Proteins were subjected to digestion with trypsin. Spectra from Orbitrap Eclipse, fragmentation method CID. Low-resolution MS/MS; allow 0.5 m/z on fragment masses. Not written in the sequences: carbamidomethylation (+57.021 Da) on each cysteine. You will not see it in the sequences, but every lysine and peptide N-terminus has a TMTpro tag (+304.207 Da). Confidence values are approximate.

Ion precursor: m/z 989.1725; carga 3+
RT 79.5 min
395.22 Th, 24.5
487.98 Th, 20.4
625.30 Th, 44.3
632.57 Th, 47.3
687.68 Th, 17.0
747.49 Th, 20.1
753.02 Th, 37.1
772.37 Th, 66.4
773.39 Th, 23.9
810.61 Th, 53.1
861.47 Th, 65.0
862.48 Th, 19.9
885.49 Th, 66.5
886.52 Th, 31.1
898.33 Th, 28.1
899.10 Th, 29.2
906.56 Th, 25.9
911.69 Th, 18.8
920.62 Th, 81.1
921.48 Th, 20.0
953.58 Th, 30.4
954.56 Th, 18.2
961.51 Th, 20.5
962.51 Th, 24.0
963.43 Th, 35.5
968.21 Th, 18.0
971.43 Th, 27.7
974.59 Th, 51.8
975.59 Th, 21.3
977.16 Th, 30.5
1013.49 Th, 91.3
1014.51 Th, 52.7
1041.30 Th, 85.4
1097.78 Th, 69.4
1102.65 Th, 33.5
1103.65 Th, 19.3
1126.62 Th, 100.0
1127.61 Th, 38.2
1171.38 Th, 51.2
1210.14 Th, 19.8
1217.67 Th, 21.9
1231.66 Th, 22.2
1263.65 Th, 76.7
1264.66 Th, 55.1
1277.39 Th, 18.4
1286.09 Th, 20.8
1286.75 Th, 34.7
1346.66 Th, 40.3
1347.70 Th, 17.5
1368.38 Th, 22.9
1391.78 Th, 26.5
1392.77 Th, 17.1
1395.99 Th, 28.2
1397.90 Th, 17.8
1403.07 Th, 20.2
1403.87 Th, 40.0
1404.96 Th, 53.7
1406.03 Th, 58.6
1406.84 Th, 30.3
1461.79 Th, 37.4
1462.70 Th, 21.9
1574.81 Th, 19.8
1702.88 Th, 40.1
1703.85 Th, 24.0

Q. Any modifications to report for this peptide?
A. No.

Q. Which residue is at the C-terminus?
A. Arginine (R).

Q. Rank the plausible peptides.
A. NLSQNIQEDDLQHLQLFTEYGR 0.99

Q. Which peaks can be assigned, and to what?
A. {"y3": 395.22, "b6^2": 487.98, "y5": 625.30, "y10^2": 632.57, "b4": 747.49, "y12^2": 753.02, "y6": 772.37, "y6 isotope": 773.39, "y13^2": 810.61, "b5": 861.47, "b5 isotope": 862.48, "y7": 885.49, "y7 isotope": 886.52, "b13-H2O^2": 911.69, "b13^2": 920.62, "b14-H2O^2": 968.21, "b6": 974.59, "b6 isotope": 975.59, "b14^2": 977.16, "y8": 1013.49, "y8 isotope": 1014.51, "b15^2": 1041.30, "b16^2": 1097.78, "b7": 1102.65, "b7 isotope": 1103.65, "y9": 1126.62, "y9 isotope": 1127.61, "b17^2": 1171.38, "y20^2": 1217.67, "b8": 1231.66, "y10": 1263.65, "y10 isotope": 1264.66, "b19-H2O^2": 1277.39, "b19^2": 1286.09, "b9": 1346.66, "b9 isotope": 1347.70, "y11": 1391.78, "y11 isotope": 1392.77, "b10": 1461.79, "b10 isotope": 1462.70, "b11": 1574.81, "b12": 1702.88, "b12 isotope": 1703.85}

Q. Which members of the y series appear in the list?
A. y3, y5, y6, y7, y8, y9, y10, y11, y12, y13 and y20.

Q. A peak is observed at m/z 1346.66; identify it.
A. The ion at m/z 1346.66 is b9, corresponding to the first 9 residues (NLSQNIQED), charge 1+.

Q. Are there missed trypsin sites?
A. Zero.

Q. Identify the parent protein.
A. Atlastin-2 (ATL2, Q8NHH9), residues 204 to 225.